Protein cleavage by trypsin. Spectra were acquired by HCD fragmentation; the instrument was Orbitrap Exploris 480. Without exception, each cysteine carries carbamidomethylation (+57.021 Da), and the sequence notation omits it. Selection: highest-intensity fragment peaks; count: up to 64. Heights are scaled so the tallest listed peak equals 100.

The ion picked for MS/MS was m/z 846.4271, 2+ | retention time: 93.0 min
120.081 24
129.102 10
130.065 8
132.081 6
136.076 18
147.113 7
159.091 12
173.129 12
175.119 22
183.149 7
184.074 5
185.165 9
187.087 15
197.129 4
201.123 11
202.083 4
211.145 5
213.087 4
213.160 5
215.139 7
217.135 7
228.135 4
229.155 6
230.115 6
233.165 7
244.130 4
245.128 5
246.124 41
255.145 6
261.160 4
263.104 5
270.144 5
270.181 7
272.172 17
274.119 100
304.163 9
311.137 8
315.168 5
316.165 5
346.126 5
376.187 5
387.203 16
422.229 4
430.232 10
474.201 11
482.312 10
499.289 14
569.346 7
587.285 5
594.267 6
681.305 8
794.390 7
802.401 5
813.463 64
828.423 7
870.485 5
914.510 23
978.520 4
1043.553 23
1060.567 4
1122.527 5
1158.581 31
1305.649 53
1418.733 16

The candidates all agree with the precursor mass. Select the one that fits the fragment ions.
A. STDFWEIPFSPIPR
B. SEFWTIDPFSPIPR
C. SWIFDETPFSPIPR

Answer: C, SWIFDETPFSPIPR. Looking at matched b and y ions, we get 5 for A, 5 for B and 12 for C.

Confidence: firm
Peak annotations:
- 120.081: Imm-F
- 159.091: Imm-W
- 175.119: y1
- 183.149: internal PI-CO
- 211.145: internal PI
- 217.135: internal PF-CO
- 233.165: internal IF-CO
- 245.128: internal PF
- 246.124: a2
- 255.145: y2-NH3
- 261.160: internal IF
- 263.104: internal FD
- 272.172: y2
- 274.119: b2
- 346.126: internal DET
- 376.187: internal IFD
- 387.203: b3
- 482.312: y4
- 569.346: y5
- 794.390: y13-NH3²⁺
- 813.463: y7
- 914.510: y8
- 1043.553: y9
- 1158.581: y10
- 1305.649: y11
- 1418.733: y12